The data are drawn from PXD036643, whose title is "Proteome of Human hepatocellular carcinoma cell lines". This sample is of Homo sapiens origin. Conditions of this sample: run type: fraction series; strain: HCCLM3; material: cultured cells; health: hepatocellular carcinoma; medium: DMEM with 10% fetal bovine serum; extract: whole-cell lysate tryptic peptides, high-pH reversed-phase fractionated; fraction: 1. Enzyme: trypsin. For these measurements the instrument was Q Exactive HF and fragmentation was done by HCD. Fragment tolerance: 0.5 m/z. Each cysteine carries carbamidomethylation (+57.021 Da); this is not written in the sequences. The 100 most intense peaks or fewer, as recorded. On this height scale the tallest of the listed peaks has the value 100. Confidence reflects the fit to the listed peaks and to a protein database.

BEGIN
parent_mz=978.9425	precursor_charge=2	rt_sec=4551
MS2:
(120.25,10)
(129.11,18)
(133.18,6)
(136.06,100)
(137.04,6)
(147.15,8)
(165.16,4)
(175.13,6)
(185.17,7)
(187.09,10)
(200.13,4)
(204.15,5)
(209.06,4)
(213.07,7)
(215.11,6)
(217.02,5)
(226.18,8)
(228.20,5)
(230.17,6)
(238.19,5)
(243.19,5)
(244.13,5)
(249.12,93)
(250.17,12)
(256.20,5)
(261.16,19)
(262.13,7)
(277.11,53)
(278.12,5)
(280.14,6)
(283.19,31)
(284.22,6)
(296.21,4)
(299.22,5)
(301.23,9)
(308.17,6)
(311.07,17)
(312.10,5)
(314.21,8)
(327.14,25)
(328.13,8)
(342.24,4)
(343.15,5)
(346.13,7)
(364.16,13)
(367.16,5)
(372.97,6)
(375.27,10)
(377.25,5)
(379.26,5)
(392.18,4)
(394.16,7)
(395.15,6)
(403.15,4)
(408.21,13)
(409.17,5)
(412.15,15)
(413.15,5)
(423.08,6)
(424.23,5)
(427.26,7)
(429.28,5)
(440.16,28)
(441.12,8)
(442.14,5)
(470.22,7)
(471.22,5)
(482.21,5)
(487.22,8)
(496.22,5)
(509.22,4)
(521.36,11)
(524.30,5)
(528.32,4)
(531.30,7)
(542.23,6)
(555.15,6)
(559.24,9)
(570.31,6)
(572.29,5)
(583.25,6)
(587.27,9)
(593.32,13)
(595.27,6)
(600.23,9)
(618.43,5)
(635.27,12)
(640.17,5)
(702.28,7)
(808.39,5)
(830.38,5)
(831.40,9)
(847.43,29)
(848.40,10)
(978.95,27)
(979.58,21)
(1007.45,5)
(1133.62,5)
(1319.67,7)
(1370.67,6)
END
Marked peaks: 120.25: imm(F), 129.11: y1-H2O, 147.15: y1, 243.19: y2-H2O, 244.13: y2-NH3, 249.12: a2, 261.16: y2, 277.11: b2, 408.21: y3, 409.17: y3 isotope, 412.15: a3, 440.16: b3, 441.12: b3 isotope, 521.36: y4, 559.24: a4, 587.27: b4, 635.27: y5 or y10 2+, 830.38: y7-NH3, 847.43: y7, 848.40: y7 isotope, 1007.45: y8, 1370.67: y11
Proposed peptide: YIYFTDFCPDNLFNK, high, 99%
Modifications: only the fixed ones
Elemental formula: C93H125N19O26S
Calculated mass: 1955.8764 Da
Organism: Homo sapiens
Peptide ends: one end was not made by the enzyme